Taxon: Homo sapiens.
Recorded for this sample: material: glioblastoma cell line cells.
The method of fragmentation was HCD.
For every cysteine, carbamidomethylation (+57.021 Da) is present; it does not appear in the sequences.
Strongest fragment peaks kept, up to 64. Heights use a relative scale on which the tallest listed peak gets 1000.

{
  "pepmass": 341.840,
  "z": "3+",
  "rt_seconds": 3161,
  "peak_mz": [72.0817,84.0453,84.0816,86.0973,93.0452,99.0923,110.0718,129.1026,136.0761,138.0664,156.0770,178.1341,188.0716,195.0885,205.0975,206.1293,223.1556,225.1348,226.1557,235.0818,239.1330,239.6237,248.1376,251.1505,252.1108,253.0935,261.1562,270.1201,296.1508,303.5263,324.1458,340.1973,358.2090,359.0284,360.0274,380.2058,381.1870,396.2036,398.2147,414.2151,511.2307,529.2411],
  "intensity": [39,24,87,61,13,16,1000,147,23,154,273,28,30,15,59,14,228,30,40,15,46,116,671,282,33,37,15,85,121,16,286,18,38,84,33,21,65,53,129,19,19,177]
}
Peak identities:
84.0816 → Imm-K-NH3
86.0973 → Imm-L/I
110.0718 → Imm-H
136.0761 → Imm-Y
138.0664 → y1-H2O
156.0770 → y1
223.1556 → a2
226.1557 → int(PK)
239.6237 → y4-NH3^2
248.1376 → y4^2
251.1505 → b2
252.1108 → y2-H2O
253.0935 → y2-NH3
270.1201 → y2
296.1508 → y7^3
340.1973 → int(PKN)
380.2058 → y3-H2O
381.1870 → y3-NH3
396.2036 → b3-H2O
398.2147 → y3
414.2151 → b3
511.2307 → b4-H2O
529.2411 → b4
Suggested sequence: HLYDPKNH, probability 99%
Modifications: none
Explained intensity: 80%
Precursor neutral mass: 1022.498 Da